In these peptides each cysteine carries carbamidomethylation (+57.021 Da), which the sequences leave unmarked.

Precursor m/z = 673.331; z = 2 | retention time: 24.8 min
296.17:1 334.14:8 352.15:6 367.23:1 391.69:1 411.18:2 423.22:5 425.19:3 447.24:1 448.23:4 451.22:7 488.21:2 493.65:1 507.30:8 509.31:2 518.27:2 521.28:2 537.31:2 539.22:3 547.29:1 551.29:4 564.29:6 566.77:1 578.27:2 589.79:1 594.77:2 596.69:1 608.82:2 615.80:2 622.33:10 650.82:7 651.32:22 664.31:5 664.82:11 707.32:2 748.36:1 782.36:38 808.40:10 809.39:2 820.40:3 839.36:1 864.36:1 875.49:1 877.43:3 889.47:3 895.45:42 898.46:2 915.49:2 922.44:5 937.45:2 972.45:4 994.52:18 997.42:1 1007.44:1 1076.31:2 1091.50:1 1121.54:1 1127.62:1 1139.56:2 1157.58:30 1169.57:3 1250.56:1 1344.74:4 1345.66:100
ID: STYVICN(deam)GFKR [near certain, 99%]
Formula: C59H92N16O18S
Bonds covered: 6 of 10
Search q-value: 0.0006
Measured neutral mass: 1344.647 Da
Residues whose order the peaks leave open: S1-T2, G8-R11
Peak annotations: 1345.66 [precursor]; 895.45 [y7]; 782.36 [y6]; 1157.58 [y9]; 994.52 [y8]; 664.82 [precursor-NH3²⁺]; 622.33 [y5]; 507.30 [y4]; 334.14 [b3-H2O]; 451.22 [b4]; 352.15 [b3]; 564.29 [b5]; 423.22 [a4]; 448.23 [y7²⁺]; 391.69 [y6²⁺]; 839.36 [b7]

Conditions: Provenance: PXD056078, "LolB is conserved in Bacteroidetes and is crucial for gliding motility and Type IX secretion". Sample source (organism): Flavobacterium johnsoniae. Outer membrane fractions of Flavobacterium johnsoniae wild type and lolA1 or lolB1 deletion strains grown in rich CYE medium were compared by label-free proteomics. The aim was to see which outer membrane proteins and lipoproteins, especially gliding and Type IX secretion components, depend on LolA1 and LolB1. Cleaved with trypsin. Instrument = timsTOF Pro.